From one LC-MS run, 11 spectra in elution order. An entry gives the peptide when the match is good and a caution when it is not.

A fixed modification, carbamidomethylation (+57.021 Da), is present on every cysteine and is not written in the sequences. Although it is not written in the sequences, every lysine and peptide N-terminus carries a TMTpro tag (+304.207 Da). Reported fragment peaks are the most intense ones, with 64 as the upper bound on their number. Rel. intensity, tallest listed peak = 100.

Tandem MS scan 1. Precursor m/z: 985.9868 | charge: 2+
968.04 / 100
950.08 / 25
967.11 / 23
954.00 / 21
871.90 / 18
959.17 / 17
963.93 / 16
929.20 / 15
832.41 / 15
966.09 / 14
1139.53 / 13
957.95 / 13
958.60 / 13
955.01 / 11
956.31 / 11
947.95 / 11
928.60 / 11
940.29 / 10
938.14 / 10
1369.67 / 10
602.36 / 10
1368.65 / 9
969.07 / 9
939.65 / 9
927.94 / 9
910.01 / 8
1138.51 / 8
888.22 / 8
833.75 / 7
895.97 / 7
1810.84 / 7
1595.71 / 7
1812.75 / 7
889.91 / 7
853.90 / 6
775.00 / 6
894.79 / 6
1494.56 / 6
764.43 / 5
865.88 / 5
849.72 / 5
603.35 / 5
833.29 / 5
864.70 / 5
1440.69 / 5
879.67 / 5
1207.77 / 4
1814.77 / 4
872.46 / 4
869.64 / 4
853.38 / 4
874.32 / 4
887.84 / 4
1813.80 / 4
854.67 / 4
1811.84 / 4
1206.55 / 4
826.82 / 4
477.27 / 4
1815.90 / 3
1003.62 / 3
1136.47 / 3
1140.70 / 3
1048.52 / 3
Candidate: ATGTEASTDTEAPTGTR with an M+1 precursor, 0.65
Peaks accounted for: 477.27 (b2); 602.36 (y6); 603.35 (y6 13C); 764.43 (b5); 832.41 (y8); 833.29 (y8 13C); 1048.52 (y10); 1138.51 (b9); 1206.55 (y12); 1368.65 (b11); 1369.67 (b11 13C)

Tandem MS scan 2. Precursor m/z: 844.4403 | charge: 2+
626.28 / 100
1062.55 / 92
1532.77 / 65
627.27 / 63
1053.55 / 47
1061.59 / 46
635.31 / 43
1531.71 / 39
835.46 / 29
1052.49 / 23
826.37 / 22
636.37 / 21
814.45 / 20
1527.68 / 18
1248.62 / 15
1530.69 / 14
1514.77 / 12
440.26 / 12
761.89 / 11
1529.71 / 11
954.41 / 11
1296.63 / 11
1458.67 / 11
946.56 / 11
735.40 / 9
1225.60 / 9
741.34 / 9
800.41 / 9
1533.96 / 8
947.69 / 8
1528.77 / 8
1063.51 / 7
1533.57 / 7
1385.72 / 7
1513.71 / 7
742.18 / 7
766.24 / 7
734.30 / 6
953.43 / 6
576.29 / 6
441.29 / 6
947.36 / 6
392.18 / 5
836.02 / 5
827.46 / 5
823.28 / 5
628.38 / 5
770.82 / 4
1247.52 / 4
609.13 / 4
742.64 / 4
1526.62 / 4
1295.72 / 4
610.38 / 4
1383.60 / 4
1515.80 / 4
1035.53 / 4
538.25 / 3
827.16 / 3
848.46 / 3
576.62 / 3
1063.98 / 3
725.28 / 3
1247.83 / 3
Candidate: SAGDVLVDGEHQR with an M+1 precursor, 0.80 / SAGDVLVDGEHQ[Deamidated]R, 0.15
Peaks accounted for for the leading candidate: 392.18 (b1); 440.26 (y3); 626.28 (y5); 635.31 (b4); 636.37 (b4 13C); 734.30 (b5); 741.34 (y6); 823.28 (y7-NH3); 946.56 (b7); 947.36 (b7 13C); 953.43 (y8); 1035.53 (y9-NH3); 1052.49 (y9); 1061.59 (b8); 1247.52 (b10); 1295.72 (y12)

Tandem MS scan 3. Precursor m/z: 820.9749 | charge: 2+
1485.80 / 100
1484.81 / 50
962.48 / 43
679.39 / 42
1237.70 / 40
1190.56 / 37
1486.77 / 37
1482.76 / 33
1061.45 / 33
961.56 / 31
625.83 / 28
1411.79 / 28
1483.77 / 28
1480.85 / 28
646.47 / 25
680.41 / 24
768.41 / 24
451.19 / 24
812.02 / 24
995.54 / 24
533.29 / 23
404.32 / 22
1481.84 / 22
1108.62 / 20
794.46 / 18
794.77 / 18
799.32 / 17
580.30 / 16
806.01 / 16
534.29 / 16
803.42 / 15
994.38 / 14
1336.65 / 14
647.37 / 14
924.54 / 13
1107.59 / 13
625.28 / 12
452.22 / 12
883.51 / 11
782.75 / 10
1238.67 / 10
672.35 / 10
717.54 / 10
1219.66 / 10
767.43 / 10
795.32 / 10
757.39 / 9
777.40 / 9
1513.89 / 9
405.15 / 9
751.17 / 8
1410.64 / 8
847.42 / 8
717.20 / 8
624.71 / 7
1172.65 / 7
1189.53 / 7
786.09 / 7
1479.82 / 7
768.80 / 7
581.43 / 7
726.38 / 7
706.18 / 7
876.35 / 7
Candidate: VEIAEDVEK with an M+1 precursor, 0.99
Calculated mass: 1638.9325 Da
Peaks accounted for: 404.32 (b1); 451.19 (y1); 533.29 (b2); 580.30 (y2); 581.43 (y2 13C); 646.47 (b3); 647.37 (b3 13C); 679.39 (y3); 717.54 (b4); 777.40 (y4-NH3); 794.46 (y4); 961.56 (b6); 1107.59 (y7); 1172.65 (b8-NH3); 1189.53 (b8); 1219.66 (y8-NH3)

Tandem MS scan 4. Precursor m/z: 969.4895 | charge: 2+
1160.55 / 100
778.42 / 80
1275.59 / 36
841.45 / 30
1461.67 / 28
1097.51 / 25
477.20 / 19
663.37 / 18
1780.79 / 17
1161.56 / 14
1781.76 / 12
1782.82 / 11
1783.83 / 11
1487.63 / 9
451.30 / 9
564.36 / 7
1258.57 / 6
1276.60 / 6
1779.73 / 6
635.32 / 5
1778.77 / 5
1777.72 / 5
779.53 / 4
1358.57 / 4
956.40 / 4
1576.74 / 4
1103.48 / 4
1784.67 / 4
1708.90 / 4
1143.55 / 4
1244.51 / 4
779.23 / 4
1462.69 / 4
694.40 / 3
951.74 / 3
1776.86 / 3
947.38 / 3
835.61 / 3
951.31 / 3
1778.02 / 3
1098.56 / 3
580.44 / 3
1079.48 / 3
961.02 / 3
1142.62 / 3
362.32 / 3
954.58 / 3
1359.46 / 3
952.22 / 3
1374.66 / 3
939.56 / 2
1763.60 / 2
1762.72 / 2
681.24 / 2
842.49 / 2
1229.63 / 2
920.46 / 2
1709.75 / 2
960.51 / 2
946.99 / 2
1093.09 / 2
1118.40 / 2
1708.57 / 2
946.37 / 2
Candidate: GDSVN[Deamidated]GFDFNEK, 0.99
Calculated mass: 1936.9664 Da
Peaks accounted for: 362.32 (b1); 451.30 (y1); 477.20 (b2); 564.36 (b3); 580.44 (y2); 635.32 (a4); 663.37 (b4); 694.40 (y3); 778.42 (b5); 779.23 (b5 13C); 841.45 (y4); 842.49 (y4 13C); 956.40 (y5); 960.51 (parent-H2O(2+)); 1079.48 (b8-H2O); 1097.51 (b8); 1098.56 (b8 13C); 1103.48 (y6); 1142.62 (y7-H2O); 1143.55 (y7-NH3); 1160.55 (y7); 1161.56 (y7 13C); 1244.51 (b9); 1258.57 (y8-NH3); 1275.59 (y8); 1276.60 (y8 13C); 1358.57 (b10); 1359.46 (b10 13C); 1374.66 (y9); 1461.67 (y10); 1462.69 (y10 13C); 1487.63 (b11); 1576.74 (y11)

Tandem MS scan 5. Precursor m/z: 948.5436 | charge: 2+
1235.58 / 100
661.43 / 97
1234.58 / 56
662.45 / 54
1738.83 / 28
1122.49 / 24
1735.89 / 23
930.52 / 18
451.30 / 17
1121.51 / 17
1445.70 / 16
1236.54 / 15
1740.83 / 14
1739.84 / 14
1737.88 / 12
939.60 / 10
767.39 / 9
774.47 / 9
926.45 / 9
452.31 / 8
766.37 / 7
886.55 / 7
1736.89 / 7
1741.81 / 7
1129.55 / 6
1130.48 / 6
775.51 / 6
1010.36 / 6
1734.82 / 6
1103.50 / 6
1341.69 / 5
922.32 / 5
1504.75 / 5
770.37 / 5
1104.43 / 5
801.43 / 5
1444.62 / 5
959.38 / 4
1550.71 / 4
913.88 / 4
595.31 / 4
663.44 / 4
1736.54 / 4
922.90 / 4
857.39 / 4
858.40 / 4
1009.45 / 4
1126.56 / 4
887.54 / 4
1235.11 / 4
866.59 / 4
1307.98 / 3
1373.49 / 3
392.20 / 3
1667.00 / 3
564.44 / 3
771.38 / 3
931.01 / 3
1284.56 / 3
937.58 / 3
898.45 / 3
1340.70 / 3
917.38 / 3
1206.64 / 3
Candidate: SYGGTSTYIPLK with an M+1 precursor, 0.99
Calculated mass: 1894.0697 Da
Peaks accounted for: 392.20 (b1); 451.30 (y1); 564.44 (y2); 595.31 (b3-NH3); 661.43 (y3); 662.45 (y3 13C); 770.37 (b5); 771.38 (b5 13C); 774.47 (y4); 857.39 (b6); 930.52 (a7); 937.58 (y5); 1103.50 (b8-H2O); 1104.43 (b8-H2O 13C); 1121.51 (b8); 1206.64 (a9); 1234.58 (b9); 1340.70 (y10); 1444.62 (b11)

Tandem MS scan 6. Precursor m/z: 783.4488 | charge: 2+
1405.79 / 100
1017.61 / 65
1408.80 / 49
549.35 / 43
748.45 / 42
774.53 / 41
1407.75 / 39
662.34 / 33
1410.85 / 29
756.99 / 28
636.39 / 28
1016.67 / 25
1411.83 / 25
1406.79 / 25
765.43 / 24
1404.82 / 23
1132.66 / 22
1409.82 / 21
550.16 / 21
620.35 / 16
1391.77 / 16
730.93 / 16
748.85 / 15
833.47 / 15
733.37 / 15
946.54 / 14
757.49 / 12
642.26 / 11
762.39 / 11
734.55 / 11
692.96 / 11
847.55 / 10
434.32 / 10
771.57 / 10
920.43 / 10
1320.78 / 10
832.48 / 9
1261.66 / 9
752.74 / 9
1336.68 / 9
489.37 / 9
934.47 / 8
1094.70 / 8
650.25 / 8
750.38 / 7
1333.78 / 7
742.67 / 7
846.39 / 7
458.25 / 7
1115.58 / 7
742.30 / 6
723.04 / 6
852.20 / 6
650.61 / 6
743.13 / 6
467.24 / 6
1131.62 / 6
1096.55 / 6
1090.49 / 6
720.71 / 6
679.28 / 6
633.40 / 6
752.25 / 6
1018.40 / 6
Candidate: EDALLSSSLVAR with an M+1 precursor, 0.70
Peaks accounted for: 434.32 (b1); 458.25 (y4); 549.35 (b2); 550.16 (b2 13C); 620.35 (b3); 733.37 (b4); 832.48 (y8); 846.39 (b5); 1016.67 (y10); 1131.62 (y11)

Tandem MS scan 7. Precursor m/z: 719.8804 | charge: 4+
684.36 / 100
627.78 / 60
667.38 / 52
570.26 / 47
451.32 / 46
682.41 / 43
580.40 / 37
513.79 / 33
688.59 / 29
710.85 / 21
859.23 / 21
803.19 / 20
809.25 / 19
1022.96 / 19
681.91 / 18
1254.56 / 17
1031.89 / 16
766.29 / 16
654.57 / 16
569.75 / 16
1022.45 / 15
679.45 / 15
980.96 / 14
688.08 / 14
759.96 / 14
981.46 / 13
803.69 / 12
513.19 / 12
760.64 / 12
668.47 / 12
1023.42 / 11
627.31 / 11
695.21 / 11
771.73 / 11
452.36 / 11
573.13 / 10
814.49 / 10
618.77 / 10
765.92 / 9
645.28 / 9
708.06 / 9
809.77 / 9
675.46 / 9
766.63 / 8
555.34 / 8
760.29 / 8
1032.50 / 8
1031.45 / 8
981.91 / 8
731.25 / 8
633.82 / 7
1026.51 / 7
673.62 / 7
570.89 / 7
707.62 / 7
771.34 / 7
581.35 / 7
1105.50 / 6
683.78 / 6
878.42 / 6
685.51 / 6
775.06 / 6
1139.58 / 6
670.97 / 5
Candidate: IHPELCALHPDEPFTFSEK with an M+1 precursor, 0.99
Calculated mass: 2874.4871 Da
Peaks accounted for: 451.32 (y1); 452.36 (y1 13C); 555.34 (b2); 573.13 (b12(3+)); 580.40 (y2); 581.35 (y2 13C); 654.57 (b14(3+)); 667.38 (y3); 668.47 (y3 13C); 679.45 (b9-H2O(2+)); 688.59 (b9(2+)); 766.29 (b17(3+)); 809.25 (b18(3+)); 814.49 (y4); 859.23 (b12(2+)); 980.96 (b14(2+)); 1026.51 (a6); 1031.89 (b15(2+)); 1139.58 (b17-H2O(2+))

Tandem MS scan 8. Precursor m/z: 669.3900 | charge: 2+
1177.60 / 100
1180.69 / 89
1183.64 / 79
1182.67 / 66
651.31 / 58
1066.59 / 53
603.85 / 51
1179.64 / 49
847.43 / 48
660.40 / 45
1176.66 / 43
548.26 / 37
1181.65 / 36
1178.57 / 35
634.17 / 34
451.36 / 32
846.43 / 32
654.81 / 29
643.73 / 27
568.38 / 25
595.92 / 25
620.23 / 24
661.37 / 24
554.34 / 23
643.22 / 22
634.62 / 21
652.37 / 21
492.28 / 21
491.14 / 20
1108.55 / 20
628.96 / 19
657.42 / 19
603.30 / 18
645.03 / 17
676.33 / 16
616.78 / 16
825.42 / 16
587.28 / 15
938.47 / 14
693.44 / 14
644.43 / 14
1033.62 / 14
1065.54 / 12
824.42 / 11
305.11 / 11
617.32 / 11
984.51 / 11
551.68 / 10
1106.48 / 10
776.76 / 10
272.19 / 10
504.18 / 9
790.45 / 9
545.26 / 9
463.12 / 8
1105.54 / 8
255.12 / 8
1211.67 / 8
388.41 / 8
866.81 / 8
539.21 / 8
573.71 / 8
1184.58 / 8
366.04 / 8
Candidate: WGIYLQPR with an M+1 precursor, 0.35
Peaks accounted for: 255.12 (y2-NH3); 272.19 (y2); 463.12 (a1); 491.14 (b1); 548.26 (b2); 643.22 (b3-H2O); 676.33 (y5); 824.42 (b4); 846.43 (y7); 1065.54 (b6)

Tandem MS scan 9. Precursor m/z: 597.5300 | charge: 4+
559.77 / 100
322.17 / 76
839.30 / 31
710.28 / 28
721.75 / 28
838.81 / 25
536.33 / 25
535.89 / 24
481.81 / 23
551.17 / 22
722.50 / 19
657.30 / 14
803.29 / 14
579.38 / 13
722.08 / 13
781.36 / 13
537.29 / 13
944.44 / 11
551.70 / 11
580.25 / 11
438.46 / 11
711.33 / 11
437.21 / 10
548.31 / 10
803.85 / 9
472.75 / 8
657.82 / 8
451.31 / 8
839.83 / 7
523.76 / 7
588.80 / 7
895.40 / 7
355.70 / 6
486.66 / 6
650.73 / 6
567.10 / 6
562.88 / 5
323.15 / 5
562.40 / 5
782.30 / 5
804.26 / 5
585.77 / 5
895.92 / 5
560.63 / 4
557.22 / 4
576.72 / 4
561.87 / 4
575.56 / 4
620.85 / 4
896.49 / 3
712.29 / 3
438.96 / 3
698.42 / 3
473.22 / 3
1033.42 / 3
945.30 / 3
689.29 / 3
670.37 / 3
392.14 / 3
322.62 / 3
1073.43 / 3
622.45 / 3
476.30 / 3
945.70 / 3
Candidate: HGAGDDDEVIEYAICDFR with an M+1 precursor, 0.99
Calculated mass: 2385.0868 Da
Peaks accounted for: 322.17 (y2); 355.70 (y5(2+)); 437.21 (y3); 472.75 (y7(2+)); 551.17 (b8(2+)); 657.30 (b10(2+)); 710.28 (y5); 711.33 (y5 13C); 721.75 (b11(2+)); 781.36 (y6); 782.30 (y6 13C); 803.29 (b12(2+)); 838.81 (b13(2+)); 895.40 (b14(2+)); 1073.43 (y8)

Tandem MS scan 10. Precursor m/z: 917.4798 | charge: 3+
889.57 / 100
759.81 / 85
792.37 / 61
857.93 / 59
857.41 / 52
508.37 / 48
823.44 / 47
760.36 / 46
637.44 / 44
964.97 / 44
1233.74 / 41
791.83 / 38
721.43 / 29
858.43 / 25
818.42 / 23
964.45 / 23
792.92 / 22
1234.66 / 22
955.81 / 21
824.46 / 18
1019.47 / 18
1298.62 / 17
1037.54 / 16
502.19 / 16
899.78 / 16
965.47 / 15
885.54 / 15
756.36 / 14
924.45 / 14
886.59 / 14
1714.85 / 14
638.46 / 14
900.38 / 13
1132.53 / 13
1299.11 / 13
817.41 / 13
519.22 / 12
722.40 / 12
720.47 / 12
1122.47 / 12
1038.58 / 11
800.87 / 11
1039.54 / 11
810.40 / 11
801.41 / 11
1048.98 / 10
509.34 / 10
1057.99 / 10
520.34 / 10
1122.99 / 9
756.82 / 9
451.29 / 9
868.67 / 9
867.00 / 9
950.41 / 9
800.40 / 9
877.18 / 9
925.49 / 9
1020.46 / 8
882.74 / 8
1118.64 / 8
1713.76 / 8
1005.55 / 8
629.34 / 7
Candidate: TTTGTDFDLDASAILTN[Deamidated]AEGK, 0.85
Calculated mass: 2749.4155 Da
Peaks accounted for: 451.29 (y1); 508.37 (y2); 509.34 (y2 13C); 637.44 (y3); 638.46 (y3 13C); 756.36 (b12-H2O(2+)); 791.83 (b13-H2O(2+)); 800.87 (b13(2+)); 823.44 (y5); 824.46 (y5 13C); 857.41 (b14(2+)); 924.45 (y6); 925.49 (y6 13C); 964.97 (b16(2+)); 1037.54 (y7); 1038.58 (y7 13C); 1057.99 (b18(2+)); 1122.99 (y19(2+)); 1713.76 (b14)

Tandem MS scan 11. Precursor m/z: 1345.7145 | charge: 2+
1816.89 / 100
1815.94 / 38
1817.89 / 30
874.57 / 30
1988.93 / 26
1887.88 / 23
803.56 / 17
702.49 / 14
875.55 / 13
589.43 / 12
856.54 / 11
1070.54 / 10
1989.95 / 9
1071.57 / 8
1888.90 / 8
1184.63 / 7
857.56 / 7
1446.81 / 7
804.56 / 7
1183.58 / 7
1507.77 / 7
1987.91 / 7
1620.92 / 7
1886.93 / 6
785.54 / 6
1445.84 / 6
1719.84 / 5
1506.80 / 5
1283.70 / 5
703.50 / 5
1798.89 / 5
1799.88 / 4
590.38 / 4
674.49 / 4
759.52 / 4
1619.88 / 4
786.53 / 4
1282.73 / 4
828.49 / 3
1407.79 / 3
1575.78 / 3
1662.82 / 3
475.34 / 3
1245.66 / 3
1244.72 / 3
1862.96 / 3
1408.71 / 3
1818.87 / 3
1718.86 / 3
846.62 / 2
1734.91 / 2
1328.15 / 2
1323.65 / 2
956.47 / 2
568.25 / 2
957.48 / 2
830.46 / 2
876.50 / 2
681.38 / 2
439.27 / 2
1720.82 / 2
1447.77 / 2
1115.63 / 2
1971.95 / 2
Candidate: GLNITAPGSEYVIN[Deamidated]QFIETYR, 0.85
Calculated mass: 2689.3924 Da
Peaks accounted for: 439.27 (y3); 475.34 (b2); 568.25 (y4); 589.43 (b3); 590.38 (b3 13C); 674.49 (a4); 681.38 (y5); 702.49 (b4); 703.50 (b4 13C); 785.54 (b5-H2O); 803.56 (b5); 804.56 (b5 13C); 828.49 (y6); 846.62 (a6); 856.54 (b6-H2O); 874.57 (b6); 875.55 (b6 13C); 956.47 (y7); 1071.57 (y8); 1115.63 (b9); 1184.63 (y9); 1244.72 (b10); 1283.70 (y10); 1407.79 (b11); 1408.71 (b11 13C); 1446.81 (y11); 1447.77 (y11 13C); 1506.80 (b12); 1575.78 (y12); 1619.88 (b13); 1662.82 (y13); 1719.84 (y14); 1720.82 (y14 13C); 1734.91 (b14); 1798.89 (y15-H2O); 1816.89 (y15); 1817.89 (y15 13C); 1862.96 (b15); 1887.88 (y16); 1888.90 (y16 13C); 1971.95 (y17-NH3); 1988.93 (y17); 1989.95 (y17 13C)

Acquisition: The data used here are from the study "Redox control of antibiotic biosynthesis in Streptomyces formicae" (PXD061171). The sample derives from Streptomyces formicae. Sample details: material: whole-cell biomass; medium: SFM agar; time: 5 days growth. Proteolysis: trypsin. Note that the data were acquired on Orbitrap Eclipse with CID fragmentation. Fragment m/z values are accurate only to about 0.5.